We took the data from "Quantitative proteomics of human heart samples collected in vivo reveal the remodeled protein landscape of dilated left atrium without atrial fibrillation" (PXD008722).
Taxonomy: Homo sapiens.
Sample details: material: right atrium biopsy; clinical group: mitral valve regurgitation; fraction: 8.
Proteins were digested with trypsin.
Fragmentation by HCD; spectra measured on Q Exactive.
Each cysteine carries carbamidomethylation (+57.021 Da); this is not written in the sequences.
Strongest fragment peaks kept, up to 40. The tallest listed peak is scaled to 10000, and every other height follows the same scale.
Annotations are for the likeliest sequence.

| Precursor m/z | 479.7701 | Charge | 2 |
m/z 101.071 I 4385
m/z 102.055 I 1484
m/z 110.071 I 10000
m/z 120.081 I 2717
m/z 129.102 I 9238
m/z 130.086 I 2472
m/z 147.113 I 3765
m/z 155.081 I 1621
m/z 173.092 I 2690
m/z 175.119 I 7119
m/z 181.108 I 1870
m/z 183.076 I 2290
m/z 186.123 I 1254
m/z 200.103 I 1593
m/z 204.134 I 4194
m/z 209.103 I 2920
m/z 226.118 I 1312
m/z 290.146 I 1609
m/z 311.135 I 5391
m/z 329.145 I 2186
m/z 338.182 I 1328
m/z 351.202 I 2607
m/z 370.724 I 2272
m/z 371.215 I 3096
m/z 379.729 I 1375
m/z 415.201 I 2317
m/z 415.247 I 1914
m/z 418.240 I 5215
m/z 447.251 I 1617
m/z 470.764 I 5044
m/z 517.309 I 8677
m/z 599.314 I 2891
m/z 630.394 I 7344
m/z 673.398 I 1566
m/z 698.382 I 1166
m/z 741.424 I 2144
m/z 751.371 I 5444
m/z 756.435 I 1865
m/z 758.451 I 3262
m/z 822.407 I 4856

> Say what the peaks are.
101.071: immonium Q, 102.055: a(1), 173.092: a(2), 175.119: y(1), 183.076: b(2)-H2O, 200.103: int. AQ, 290.146: y(2), 311.135: b(3)-H2O, 329.145: b(3), 370.724: y(6)-H2O(2+), 371.215: y(6)-NH3(2+), 379.729: y(6)(2+), 415.247: y(7)(2+), 418.240: y(3), 470.764: p-H2O(2+), 517.309: y(4), 630.394: y(5), 741.424: y(6)-NH3, 758.451: y(6)

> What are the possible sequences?
EAQLVKDR 0.99